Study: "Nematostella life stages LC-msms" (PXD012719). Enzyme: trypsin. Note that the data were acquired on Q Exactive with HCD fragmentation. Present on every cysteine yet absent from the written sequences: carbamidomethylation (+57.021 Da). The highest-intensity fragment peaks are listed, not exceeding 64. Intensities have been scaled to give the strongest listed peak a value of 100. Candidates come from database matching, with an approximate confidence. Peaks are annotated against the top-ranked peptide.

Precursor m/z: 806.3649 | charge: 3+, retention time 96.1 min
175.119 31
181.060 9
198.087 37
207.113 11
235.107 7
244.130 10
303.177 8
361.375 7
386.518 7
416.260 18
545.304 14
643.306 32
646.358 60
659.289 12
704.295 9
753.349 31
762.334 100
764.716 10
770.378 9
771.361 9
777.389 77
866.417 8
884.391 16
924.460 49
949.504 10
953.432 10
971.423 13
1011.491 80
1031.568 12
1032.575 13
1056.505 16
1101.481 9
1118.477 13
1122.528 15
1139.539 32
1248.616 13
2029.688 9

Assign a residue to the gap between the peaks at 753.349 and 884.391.
Gap of 131.042 observed, consistent with residue mass 131.040 for methionine (M).

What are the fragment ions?
- y1 +R, 175.119
- y2 +Q, 303.177
- y3 +L, 416.260
- y4 +E, 545.304
- y5 +T, 646.358
- y6 +M, 777.389
- y7 +F, 924.460
- y8 +S, 1011.491
- y9 +Q, 1139.539
- b7, 753.349
- b8 +M, 884.391
- b9 +S, 971.423
- y9-NH3, 1122.528
- SF-CO internal, 207.113
- SF internal, 235.107

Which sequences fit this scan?
GKSDHEVMSFCQSFMTELQR, 99%

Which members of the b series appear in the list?
b7, b8 and b9.

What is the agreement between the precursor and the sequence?
The computed m/z is 806.3609; the error is therefore +4.9 ppm.

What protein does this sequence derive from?
Glutamate dehydrogenase (NEMVEDRAFT_v1g227888, A7RFX2), residues 143 to 162.